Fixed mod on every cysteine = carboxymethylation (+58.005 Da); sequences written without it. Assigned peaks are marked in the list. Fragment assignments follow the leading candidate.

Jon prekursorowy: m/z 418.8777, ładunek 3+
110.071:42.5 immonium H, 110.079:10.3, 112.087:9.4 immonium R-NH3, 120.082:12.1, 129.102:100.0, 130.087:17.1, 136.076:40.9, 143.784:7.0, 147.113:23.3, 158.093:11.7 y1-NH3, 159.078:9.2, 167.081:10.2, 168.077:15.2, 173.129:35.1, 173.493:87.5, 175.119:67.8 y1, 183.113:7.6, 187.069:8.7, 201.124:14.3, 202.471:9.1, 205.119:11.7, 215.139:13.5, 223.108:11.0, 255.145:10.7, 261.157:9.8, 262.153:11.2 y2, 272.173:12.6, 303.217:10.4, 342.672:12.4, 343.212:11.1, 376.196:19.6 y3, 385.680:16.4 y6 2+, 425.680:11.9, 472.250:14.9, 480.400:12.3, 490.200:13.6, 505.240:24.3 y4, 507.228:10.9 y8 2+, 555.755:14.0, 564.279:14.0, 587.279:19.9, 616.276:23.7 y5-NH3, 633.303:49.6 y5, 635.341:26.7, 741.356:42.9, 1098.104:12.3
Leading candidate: KLENHQENSR (near certain, 99%)
Modifications: none | Elemental formula: C50H83N19O19 | Error: +0.0 ppm | Matched intensity: 29% | Backbone bonds with an ion: 7 of 9 | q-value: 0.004 | Protein match: Cell growth-regulating nucleolar protein (LYAR, Q9NX58) | Neutral mass: 1253.611 Da

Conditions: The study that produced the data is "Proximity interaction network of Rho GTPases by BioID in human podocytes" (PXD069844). The sample comes from Homo sapiens. Conditions of this sample: material: immortalized podocytes, streptavidin pulldown; treatment: BioID bait Rac1; genotype: wild type. Peptides were generated by digestion with trypsin. The instrument used was Orbitrap Fusion.